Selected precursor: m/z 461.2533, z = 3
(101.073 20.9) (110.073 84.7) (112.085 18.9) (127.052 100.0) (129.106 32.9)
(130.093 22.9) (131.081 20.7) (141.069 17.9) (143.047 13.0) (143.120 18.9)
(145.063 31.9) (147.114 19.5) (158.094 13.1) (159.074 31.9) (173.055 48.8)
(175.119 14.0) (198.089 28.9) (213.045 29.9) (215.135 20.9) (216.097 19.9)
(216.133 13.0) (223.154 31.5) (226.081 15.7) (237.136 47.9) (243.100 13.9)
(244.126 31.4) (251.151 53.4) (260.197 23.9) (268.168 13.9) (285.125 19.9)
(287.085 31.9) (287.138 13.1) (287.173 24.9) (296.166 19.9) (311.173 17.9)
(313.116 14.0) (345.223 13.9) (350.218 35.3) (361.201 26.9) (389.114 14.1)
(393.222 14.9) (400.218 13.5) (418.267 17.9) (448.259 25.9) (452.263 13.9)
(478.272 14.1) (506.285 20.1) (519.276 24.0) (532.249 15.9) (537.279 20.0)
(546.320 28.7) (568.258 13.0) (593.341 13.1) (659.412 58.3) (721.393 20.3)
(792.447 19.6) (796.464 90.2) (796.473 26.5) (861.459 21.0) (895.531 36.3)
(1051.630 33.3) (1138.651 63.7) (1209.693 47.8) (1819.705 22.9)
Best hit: GDASGVVHLQSAIK (confident, 99%)
Mods: none | Theoretical neutral mass: 1380.7361 Da | Intensity explained: 40% | Cleavages seen: 10 of 13 | Order not shown by the fragments: G1-D2, G5-V6, S11-A12
Peak annotations: 796.464 y7; 110.073 imm H; 1138.651 y11; 659.412 y6; 173.055 b2; 1209.693 y12; 895.531 y8; 350.218 internal VHL; 1051.630 y10; 145.063 a2; 546.320 y5; 260.197 y2; 216.097 a3; 147.114 y1; 418.267 y4; 226.081 b3-H2O; 393.222 internal GVVH; 313.116 b4-H2O; 400.218 internal LQSA

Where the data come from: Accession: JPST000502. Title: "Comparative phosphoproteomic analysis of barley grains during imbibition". Embryos from imbibed half-grains were extracted in 8 M urea, digested with Lys-C and trypsin, and SDB-XC desalted. Phosphopeptides were enriched by HAMMOC titania tips and analysed by LC-MS/MS on a TripleTOF 5600. Sample conditions: organism: Hordeum vulgare; strain: Golden Promise; material: embryo; extract: phosphopeptide enrichment (HAMMOC, titania). Cleavage enzyme: trypsin. Spectra from TripleTOF 5600.